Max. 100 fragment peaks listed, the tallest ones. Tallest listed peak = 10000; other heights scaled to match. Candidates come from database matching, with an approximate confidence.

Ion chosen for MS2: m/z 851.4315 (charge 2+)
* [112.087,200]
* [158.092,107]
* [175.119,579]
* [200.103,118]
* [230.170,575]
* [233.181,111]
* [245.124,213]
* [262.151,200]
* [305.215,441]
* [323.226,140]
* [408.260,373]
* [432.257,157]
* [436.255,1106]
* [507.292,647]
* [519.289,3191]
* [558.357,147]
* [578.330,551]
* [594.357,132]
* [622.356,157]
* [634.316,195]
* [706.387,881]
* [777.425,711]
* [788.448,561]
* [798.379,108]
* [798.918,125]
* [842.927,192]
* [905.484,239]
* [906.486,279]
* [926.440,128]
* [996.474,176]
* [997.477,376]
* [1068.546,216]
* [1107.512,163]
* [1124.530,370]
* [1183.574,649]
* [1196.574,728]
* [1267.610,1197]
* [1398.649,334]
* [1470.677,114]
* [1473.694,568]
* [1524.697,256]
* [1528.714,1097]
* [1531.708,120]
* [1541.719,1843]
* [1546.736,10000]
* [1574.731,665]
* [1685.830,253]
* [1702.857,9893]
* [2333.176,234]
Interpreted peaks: {"y1 +R": 175.119, "y2 +S": 262.151, "y4 +AV": 432.257, "y5 +S": 519.289, "y6 +D": 634.316, "y9 +AQY": 996.474, "y10 +Q": 1124.530, "b1 +(+304.21)-M": 436.255, "b2 +A": 507.292, "b3 +A": 578.330, "b4 +Q": 706.387, "b5 +A": 777.425, "b6 +Q": 905.484, "b7 +Y": 1068.546, "b8 +D": 1183.574, "y1-17": 158.092, "y2-17": 245.124, "y10-17": 1107.512, "a1": 408.260, "Imm-R-17": 112.087, "intact tag": 305.215}
Proposed peptide: (+304.21)-MAAQAQYDSAVSR
Estimated probability: 99%
Modified residues: a TMTpro tag on the N-terminus; Chemical formula: C65[13C]7H117N19[15N]2O24S; Calculated monoisotopic mass: 1700.8477 Da; Protein match: Inter-alpha-trypsin inhibitor heavy chain H4 isoform X1 (LOC103060470, A0A9F5J9C9); Location: 94-106; Taxon: Python bivittatus

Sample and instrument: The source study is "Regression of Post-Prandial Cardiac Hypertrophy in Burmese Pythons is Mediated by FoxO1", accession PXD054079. Species sampled: Python bivittatus. Conditions of this sample: material: heart ventricle tissue; mixed: pooled feeding timepoints (TMT multiplex). The digestion used trypsin. Acquired on Q Exactive HF-X. The software merged each recognised isotope cluster into one peak at charge 1.